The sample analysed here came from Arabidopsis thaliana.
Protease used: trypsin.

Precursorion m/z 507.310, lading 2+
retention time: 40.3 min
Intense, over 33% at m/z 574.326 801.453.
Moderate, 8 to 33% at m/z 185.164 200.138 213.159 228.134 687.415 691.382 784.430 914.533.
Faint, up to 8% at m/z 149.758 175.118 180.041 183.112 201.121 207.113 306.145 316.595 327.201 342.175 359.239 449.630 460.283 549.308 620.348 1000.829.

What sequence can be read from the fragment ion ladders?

The precursor ion at m/z 507.310 carries charge 2+, so its neutral mass is 1012.605 Da.

y ions, from the C-terminus, starting at water plus a proton (19.018):
y1 175.118: +156.100 = R
y3 359.239: +184.121 = tentatively A + L/I, order unknown
y4 460.283: +101.044 = T
y5 574.326: +114.043 = N
y6 687.415: +113.089 = L/I
y7 801.453: +114.038 = N
y8 914.533: +113.080 = L/I
Remainder from the last y ion to MH+: 99.08 = V

Here is the b series, read from the N-terminus and starting from a proton (1.007):
b2 213.159: +212.152 = tentatively L/I + V, order unknown
b3 327.201: +114.042 = N

So far the sequence reads VLNLNT(184.121 Da)R, with masses in place of the unread parts. Leu and Ile weigh the same, so both are written L.

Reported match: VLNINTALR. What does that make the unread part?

AL weighs 184.121, for the gap of 184.121.
Its calculated mass is 1012.603 Da, and the precursor gives 1012.605.

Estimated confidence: 99%
Annotated peaks: y1 (175.118); y3 (359.239); y4 (460.283); y5 (574.326); y6 (687.415); y7 (801.453); y8 (914.533); b2 (213.159); b3 (327.201); y7-NH3 (784.430); a2 (185.164); LN-CO internal (200.138); LN internal (228.134); NIN internal (342.175)